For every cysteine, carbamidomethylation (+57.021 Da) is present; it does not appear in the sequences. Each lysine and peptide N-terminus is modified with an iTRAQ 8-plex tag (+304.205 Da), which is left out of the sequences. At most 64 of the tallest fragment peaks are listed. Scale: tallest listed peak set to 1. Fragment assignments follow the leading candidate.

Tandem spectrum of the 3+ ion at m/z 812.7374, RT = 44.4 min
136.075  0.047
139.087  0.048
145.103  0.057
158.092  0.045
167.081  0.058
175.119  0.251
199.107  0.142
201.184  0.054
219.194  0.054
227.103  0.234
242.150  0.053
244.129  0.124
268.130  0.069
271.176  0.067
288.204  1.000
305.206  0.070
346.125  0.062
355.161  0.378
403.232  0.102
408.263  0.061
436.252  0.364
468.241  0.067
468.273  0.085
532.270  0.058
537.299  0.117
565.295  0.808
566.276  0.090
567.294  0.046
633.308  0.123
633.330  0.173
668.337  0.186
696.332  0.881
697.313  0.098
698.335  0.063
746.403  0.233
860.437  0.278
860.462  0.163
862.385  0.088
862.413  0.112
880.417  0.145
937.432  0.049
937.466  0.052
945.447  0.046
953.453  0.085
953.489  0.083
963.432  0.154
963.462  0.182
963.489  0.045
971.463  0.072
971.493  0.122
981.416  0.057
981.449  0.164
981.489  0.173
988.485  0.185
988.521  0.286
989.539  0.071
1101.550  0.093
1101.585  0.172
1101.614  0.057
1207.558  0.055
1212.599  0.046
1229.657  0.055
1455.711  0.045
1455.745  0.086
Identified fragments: 175.119 y1+ +R | 288.204 y2+ +I | 403.232 y3+ +D | 532.270 y4+ +E | 633.330 y5+ +T | 746.403 y6+ +L | 860.437 y7+ +N | 988.521 y8+ +Q | 1101.585 y9+ +L | 1229.657 y10+ +Q | 1455.745 y12+ +PE | 436.252 b1+ +M | 565.295 b2+ +E | 696.332 b3+ +M | 880.417 b5+ +PS | 1207.558 b8+ +TPE | 158.092 y1-NH3+ | 271.176 y2-NH3+ | 971.493 y8-NH3+ | 1212.599 y10-NH3+ | 862.413 b5-H2O+ | 963.462 b6-H2O+ | 408.263 a1+ | 537.299 a2+ | 668.337 a3+ | 199.107 internal-TP | 227.103 internal-PE | 242.150 internal-QL | 346.125 internal-TED | 355.161 internal-PEQ | 468.241 internal-PEQL
Interpretation: MEMPSTPEQLQNLTEDIR
P(correct): 99%
Mods: only the fixed ones
Calculated monoisotopic mass: 2435.1979 Da
Mass error: -3.1 ppm
Bond coverage: 15 of 17
Protein match: Laminin subunit beta 1 (LAMB1, A0ABI7X5Y1)
Species: Felis catus

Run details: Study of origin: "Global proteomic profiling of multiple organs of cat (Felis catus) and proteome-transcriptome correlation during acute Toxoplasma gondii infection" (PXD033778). Taxonomy: Felis catus. Sample details: time: 7 days post-infection. Digest: trypsin. Data acquired on TripleTOF 5600.